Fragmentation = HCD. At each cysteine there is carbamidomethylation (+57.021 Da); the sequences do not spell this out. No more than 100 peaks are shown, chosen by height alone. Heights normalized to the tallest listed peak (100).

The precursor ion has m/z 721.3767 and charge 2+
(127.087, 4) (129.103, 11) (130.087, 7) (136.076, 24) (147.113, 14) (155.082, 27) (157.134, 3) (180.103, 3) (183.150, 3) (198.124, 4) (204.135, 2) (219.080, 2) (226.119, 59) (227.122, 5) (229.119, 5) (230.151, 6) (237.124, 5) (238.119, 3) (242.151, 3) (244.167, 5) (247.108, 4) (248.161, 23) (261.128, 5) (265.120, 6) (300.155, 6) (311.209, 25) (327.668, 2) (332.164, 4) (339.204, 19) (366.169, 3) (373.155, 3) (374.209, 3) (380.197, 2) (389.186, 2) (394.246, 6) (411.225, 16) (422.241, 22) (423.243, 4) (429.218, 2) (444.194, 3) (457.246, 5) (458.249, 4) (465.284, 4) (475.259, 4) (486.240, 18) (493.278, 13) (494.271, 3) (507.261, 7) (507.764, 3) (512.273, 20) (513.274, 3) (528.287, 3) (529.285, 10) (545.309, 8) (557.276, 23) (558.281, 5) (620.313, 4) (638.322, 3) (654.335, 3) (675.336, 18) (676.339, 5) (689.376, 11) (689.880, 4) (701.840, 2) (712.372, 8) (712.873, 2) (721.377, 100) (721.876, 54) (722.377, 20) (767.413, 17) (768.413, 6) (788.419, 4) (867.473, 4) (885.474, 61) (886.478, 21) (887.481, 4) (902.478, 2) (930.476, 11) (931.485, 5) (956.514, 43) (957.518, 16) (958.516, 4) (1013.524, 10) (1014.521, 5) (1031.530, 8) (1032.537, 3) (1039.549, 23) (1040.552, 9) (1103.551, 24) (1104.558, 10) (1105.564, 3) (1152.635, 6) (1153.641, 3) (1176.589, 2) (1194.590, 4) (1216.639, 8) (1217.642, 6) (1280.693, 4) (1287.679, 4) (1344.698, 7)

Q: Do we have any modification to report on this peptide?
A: Yes, it carries oxidation on M5.

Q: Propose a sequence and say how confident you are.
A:
1. PGALM(+15.99)APIYTYTK	99%

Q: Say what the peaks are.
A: 127.087 = a2+; 129.103 = y1-H2O+; 130.087 = y1-NH3+; 136.076 = Y immonium; 147.113 = y1+; 155.082 = b2+; 198.124 = a3+; 219.080 = internal-M(+15.99)A; 226.119 = b3+; 227.122 = b3+ isotope; 230.151 = y2-H2O+; 237.124 = internal-YT-CO; 242.151 = internal-GAL; 247.108 = internal-YT-H2O; 248.161 = y2+; 261.128 = internal-LM(+15.99); 265.120 = internal-YT; 311.209 = a4+; 332.164 = internal-ALM(+15.99); 339.204 = b4+; 366.169 = internal-TYT; 374.209 = internal-PIY; 389.186 = internal-GALM(+15.99); 411.225 = y3+; 422.241 = b5-CH4SO+; 423.243 = b5-CH4SO+ isotope; 429.218 = internal-LM(+15.99)AP; 475.259 = internal-PIYT; 486.240 = b5+; 493.278 = b6-CH4SO+; 512.273 = y4+; 513.274 = y4+ isotope; 529.285 = a6+; 557.276 = b6+; 558.281 = b6+ isotope; 638.322 = internal-PIYTY; 654.335 = b7+; 675.336 = y5+; 676.339 = y5+ isotope; 689.376 = parent-CH4SO++; 689.880 = parent-CH4SO++ isotope; 712.372 = parent-H2O++; 712.873 = parent-H2O++ isotope; 721.377 = parent++; 721.876 = parent++ isotope; 722.377 = parent++ 2nd isotope; 767.413 = b8+; 768.413 = b8+ isotope; 788.419 = y6+; 867.473 = y7-H2O+; 885.474 = y7+; 886.478 = y7+ isotope; 887.481 = y7+ 2nd isotope; 902.478 = a9+; 930.476 = b9+; 931.485 = b9+ isotope; 956.514 = y8+; 957.518 = y8+ isotope; 958.516 = y8+ 2nd isotope; 1013.524 = b10-H2O+; 1014.521 = b10-H2O+ isotope; 1031.530 = b10+; 1032.537 = b10+ isotope; 1039.549 = y9-CH4SO+; 1040.552 = y9-CH4SO+ isotope; 1103.551 = y9+; 1104.558 = y9+ isotope; 1105.564 = y9+ 2nd isotope; 1152.635 = y10-CH4SO+; 1153.641 = y10-CH4SO+ isotope; 1176.589 = b11-H2O+; 1194.590 = b11+; 1216.639 = y10+; 1217.642 = y10+ isotope; 1280.693 = y12-CH4SO+; 1287.679 = y11+; 1344.698 = y12+

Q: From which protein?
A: 72 kDa type IV collagenase (MMP2, P08253), residues 417 to 429.